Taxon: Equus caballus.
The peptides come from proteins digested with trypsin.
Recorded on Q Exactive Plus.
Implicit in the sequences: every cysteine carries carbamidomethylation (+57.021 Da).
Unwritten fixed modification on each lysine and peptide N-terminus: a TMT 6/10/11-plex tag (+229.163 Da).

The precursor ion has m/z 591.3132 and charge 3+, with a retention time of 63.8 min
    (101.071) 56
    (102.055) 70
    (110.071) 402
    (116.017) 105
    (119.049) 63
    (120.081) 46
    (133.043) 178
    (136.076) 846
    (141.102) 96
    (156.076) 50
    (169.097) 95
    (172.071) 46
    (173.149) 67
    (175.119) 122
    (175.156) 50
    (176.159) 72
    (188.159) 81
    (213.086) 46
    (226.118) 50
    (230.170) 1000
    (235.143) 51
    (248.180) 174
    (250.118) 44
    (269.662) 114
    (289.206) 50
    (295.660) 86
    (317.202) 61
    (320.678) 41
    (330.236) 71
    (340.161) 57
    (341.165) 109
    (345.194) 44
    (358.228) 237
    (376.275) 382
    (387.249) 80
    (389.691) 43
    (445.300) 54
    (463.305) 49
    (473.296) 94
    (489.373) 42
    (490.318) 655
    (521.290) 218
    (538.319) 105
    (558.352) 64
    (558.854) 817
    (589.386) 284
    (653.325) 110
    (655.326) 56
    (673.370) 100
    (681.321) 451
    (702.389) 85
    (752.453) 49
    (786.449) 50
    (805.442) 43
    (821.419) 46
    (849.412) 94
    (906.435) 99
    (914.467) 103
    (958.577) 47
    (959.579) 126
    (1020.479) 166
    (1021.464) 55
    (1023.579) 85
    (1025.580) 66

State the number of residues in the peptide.
A total of 11 residues.

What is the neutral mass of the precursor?
Result 1770.918 Da; calc: (m/z − 1.00728) × 3.

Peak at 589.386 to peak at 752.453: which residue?
Gap: 163.067 | Match: tyrosine (Y) | Residue mass: 163.063

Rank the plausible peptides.
QYCPAGNYVNK - 99%

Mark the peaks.
  101.071 imm. Q
  133.043 imm. C(cam)
  136.076 imm. Y
  226.118 internal PAG
  230.170 tag ion
  330.236 a(1)
  340.161 internal PAGN
  358.228 b(1)
  376.275 y(1)
  473.296 y(2)-NH3
  490.318 y(2)
  521.290 b(2)
  589.386 y(3)
  653.325 a(3)
  681.321 b(3)
  752.453 y(4)
  821.419 a(5)
  849.412 b(5)
  906.435 b(6)
  1020.479 b(7)

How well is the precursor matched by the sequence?
Using the theoretical m/z of 591.3116, one obtains an error of +2.8 ppm.